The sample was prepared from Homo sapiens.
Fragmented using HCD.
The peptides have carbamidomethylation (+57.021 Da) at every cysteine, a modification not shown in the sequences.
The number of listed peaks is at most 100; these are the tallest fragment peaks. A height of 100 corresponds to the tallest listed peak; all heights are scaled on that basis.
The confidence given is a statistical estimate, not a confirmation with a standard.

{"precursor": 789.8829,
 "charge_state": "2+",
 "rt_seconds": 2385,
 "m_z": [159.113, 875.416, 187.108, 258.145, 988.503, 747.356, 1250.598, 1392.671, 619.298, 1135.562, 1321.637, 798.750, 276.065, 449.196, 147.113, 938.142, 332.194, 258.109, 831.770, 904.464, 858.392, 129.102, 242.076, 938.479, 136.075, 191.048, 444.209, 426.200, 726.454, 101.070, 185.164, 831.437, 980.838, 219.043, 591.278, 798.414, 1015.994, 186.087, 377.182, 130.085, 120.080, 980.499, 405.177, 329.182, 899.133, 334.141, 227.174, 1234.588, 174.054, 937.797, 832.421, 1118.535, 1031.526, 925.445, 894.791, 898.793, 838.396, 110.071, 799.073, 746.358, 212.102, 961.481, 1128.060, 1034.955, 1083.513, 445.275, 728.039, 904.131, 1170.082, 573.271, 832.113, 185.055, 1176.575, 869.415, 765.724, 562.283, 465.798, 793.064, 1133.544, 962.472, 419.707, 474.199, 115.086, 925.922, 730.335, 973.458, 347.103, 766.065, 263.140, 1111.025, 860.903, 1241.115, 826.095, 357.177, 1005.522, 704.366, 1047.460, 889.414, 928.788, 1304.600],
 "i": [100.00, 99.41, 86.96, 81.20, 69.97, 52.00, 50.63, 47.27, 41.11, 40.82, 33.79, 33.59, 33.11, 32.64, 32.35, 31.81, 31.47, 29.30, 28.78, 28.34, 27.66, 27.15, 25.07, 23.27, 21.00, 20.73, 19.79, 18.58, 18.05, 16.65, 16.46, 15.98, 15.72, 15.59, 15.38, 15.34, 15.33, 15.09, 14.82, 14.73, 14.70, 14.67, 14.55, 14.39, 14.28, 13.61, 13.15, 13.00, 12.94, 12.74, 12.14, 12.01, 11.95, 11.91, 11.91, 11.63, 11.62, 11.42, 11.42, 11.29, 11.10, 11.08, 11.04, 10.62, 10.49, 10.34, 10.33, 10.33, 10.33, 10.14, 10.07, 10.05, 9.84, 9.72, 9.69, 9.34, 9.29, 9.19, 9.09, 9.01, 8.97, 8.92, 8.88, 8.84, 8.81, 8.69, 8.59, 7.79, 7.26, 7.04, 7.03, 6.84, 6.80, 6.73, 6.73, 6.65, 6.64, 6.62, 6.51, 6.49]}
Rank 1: SVAADFIQQGIRCN
Assignment confidence: highly likely, 90%
Formula: C66H107N21O22S
Calculated mass: 1577.7620 Da
Error: -6.8 ppm
Explained intensity: 53%
Protein: Dehydrogenase/reductase SDR family member 6 (BDH2, Q9BUT1)
Protein positions: 160-173
Observed mass: 1577.751 Da
Residues the ladder does not order: S1-V2, R12-N14
Explained peaks: 101.070 [imm. Q]; 120.080 [imm. F]; 159.113 [a2+]; 186.087 [internal QG]; 187.108 [b2+]; 258.109 [internal AAD]; 258.145 [b3+]; 276.065 [y2-NH3+]; 329.182 [b4+]; 334.141 [internal ADF]; 357.177 [internal VAAD]; 405.177 [internal AADF]; 426.200 [b5-H2O+]; 444.209 [b5+]; 449.196 [y3+]; 562.283 [y4+]; 573.271 [b6-H2O+]; 591.278 [b6+]; 619.298 [y5+]; 704.366 [b7+]; 730.335 [y6-NH3+]; 747.356 [y6+]; 832.421 [b8+]; 858.392 [y7-NH3+]; 875.416 [y7+]; 988.503 [y8+]; 1118.535 [y9-NH3+]; 1135.562 [y9+]; 1250.598 [y10+]; 1304.600 [y11-NH3+]; 1321.637 [y11+]; 1392.671 [y12+]